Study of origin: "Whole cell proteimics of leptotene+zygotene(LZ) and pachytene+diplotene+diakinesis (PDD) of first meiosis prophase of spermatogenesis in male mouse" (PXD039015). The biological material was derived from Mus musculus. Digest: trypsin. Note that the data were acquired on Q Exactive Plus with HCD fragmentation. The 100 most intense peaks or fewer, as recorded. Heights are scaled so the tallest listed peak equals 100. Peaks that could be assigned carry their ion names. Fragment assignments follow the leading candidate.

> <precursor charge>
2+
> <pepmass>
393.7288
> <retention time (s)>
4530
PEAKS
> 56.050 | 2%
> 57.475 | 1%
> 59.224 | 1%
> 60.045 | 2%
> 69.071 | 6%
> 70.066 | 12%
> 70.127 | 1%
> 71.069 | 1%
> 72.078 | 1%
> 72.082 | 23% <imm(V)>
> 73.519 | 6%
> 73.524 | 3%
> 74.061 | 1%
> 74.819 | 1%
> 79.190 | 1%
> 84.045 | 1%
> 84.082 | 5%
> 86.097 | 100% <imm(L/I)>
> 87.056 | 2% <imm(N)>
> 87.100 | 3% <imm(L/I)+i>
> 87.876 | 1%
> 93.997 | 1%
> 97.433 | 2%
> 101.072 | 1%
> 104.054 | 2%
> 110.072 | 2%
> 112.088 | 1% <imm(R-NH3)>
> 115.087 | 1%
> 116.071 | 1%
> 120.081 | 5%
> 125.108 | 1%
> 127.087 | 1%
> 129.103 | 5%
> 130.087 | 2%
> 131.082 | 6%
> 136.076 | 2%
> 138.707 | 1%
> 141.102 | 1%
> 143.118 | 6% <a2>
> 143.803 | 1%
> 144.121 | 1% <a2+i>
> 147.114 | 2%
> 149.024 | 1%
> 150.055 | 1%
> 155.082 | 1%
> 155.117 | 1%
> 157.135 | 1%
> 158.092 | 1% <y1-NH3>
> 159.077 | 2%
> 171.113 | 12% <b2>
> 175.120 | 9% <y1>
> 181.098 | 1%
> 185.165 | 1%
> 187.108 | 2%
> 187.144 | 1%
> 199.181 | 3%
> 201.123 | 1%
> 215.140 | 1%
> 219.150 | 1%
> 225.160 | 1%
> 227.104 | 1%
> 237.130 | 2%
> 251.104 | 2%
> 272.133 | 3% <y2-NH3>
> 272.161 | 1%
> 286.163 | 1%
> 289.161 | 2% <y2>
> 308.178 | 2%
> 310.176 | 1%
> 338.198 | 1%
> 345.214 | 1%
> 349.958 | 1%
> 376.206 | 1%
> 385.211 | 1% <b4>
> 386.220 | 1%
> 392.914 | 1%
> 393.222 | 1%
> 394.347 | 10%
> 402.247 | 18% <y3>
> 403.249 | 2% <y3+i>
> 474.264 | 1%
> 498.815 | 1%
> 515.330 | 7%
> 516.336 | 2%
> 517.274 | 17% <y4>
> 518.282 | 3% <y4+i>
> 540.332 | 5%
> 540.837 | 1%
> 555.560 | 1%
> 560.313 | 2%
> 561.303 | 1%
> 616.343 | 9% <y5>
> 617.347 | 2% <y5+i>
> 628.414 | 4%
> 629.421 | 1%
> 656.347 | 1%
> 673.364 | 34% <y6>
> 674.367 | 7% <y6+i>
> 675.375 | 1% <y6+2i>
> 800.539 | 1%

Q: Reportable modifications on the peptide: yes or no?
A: Negative.

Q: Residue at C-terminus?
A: That is arginine (R).

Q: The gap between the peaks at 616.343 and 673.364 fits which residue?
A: Observed difference: 57.021. Matching residue: glycine (G). Residue mass: 57.021.

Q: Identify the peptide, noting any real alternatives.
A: IGVDINR - 98%